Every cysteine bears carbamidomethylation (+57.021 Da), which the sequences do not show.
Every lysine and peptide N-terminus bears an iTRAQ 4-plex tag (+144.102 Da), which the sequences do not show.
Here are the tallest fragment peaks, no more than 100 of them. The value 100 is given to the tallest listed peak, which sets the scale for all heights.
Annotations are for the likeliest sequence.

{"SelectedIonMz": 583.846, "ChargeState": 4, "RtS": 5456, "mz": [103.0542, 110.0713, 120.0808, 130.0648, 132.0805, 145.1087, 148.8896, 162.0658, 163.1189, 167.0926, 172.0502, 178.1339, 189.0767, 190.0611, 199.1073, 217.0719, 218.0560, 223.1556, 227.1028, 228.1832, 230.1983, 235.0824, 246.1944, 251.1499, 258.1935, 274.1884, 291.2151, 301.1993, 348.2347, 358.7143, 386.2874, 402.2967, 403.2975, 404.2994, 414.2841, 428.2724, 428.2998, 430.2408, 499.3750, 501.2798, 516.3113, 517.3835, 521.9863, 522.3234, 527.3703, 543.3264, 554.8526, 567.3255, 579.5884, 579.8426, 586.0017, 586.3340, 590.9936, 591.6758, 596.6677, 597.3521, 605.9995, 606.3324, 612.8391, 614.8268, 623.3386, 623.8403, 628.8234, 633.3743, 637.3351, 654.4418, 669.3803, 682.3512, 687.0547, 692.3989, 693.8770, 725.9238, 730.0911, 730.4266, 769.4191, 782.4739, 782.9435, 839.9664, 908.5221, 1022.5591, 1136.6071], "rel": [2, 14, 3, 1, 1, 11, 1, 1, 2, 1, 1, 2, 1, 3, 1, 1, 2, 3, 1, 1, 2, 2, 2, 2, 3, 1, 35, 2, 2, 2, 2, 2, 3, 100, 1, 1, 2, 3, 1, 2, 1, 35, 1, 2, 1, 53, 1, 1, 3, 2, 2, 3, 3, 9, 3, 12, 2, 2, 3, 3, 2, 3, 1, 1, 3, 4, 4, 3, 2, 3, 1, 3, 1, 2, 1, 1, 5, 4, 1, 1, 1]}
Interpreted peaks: y1 = 291.2151 | y2 = 404.2994 | y3 = 517.3835 | y4 = 654.4418 | y8++ = 554.8526 | y12++ = 782.4739 | y12+++ = 521.9863 | y14+++ = 597.3521 | y17+++ = 692.3989 | b1 = 258.1935 | b3 = 428.2998 | b4 = 543.3264 | b6 = 769.4191 | b10++ = 612.8391 | b11++ = 669.3803 | b12++ = 725.9238 | b13++ = 782.9435 | b14++ = 839.9664 | b15+++ = 605.9995 | y1-NH3 = 274.1884 | y2-H2O = 386.2874 | y3-H2O = 499.3750 | a1 = 230.1983 | parent-NH3++++ = 579.5884 | PE-CO internal = 199.1073 | HI-CO internal = 223.1556 | PE internal = 227.1028 | HI internal = 251.1499 | PEALR internal = 567.3255 | PEALRD internal = 682.3512 | Imm-H = 110.0713 | intact tag = 145.1087 | y12+++ 13C = 522.3234 | parent-NH3++++ 13C = 579.8426 | b15+++ 13C = 606.3324
Proposed peptide: ILGDPEALRDLLNNHILK 0.99
Elemental formula: C99[13C]6H178N28[15N]2O29
Theoretical neutral mass: 2331.3518 Da
Protein match: Transforming growth factor-beta-induced protein ig-h3 (TGFBI, Q15582)
Position in protein: 296-313
Precursor neutral mass: 2331.355 Da

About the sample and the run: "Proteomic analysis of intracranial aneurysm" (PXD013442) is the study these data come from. organism=Homo sapiens. Recorded for this sample: material: brain vessel tissue; groups in itraq mix: control and three intracranial aneurysm subgroups (pooled). Digest: trypsin. MS instrument: LTQ Orbitrap | fragmentation: HCD.